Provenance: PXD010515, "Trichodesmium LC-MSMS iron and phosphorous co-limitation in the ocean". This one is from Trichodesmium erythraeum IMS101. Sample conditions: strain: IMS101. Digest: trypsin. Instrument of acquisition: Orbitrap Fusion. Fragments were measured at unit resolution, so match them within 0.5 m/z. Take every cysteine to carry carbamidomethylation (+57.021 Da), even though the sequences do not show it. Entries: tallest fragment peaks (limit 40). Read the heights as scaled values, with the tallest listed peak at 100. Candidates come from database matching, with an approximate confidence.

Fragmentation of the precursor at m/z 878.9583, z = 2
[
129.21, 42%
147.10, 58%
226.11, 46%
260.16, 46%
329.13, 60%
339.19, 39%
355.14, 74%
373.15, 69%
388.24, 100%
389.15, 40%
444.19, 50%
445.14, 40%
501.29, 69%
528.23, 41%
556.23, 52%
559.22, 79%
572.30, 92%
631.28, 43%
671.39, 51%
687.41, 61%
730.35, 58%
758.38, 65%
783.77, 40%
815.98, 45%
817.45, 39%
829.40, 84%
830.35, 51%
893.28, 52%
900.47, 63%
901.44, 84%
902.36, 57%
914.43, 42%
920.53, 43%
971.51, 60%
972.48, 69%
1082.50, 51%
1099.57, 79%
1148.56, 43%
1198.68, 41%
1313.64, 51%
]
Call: DKEADVQAAAADAIGALK 99%
Modified residues: none
Chemical formula: C74H125N21O28
Calculated monoisotopic mass: 1755.9003 Da
Error: +1.0 ppm
Backbone bonds with an ion: 14 of 17
From protein: PBS lyase HEAT-like repeat (Tery_2239, Q112V6)
Position in protein: 80-97
Organism: Trichodesmium erythraeum
Stretches of unproven order: D1-E3, G15-A16
Peak identities: 147.10 = y1 | 226.11 = b2-H2O | 260.16 = y2 | 355.14 = b3-H2O | 373.15 = b3 | 388.24 = y4 | 444.19 = b4 | 501.29 = y5 | 559.22 = b5 | 572.30 = y6 | 687.41 = y7 | 758.38 = y8 | 829.40 = y9 | 830.35 = y9 isotope | 900.47 = y10 | 971.51 = y11 | 1099.57 = y12 | 1198.68 = y13 | 1313.64 = y14